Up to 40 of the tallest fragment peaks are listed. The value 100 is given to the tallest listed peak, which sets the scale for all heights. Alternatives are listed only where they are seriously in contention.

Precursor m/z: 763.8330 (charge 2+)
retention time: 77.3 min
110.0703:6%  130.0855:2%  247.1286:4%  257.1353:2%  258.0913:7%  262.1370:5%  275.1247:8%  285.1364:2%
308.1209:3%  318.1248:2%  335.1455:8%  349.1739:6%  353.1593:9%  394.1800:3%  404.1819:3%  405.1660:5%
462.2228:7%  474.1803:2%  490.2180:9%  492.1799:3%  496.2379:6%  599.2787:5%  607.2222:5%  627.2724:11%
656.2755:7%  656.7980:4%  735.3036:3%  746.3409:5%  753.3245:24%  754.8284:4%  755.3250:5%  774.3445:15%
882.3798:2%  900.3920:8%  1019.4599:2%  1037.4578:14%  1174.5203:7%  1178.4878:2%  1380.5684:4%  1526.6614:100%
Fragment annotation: y2 (262.1370) | y3 (349.1739) | y4 (496.2379) | y5 (656.2755) | y6 (753.3245) | y7 (900.3920) | y8 (1037.4578) | y9 (1174.5203) | b3 (353.1593) | b4 (490.2180) | b5 (627.2724) | b6 (774.3445) | b9 (1178.4878) | b11 (1380.5684) | y1-NH3 (130.0855) | y6-H2O (735.3036) | y7-H2O (882.3798) | y8-H2O (1019.4599) | b3-H2O (335.1455) | a4 (462.2228) | a5 (599.2787) | p-H2O^2 (754.8284) | p-NH3^2 (755.3250) | p (1526.6614) | int(HH-CO) (247.1286) | int(PC(+57.02)) (258.0913) | int(HH) (275.1247) | int(HF) (285.1364) | int(PC(+57.02)FSD) (607.2222) | imm H (110.0703)
Suggested sequence: SQHHHFPC(+57.02)FSDK, probability 99%
PTMs: carbamidomethylation on C8; Theoretical neutral mass: 1525.6521 Da; Matched intensity: 90%; Cleavages seen: 9 of 11; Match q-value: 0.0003; Measured neutral mass: 1525.651 Da

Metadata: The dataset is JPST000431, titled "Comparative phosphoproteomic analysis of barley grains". Experimental condition: organism: Hordeum vulgare; material: seed embryo; extract: phosphopeptide enrichment (HAMMOC). Protease for the digest: trypsin. MS used: TripleTOF 5600.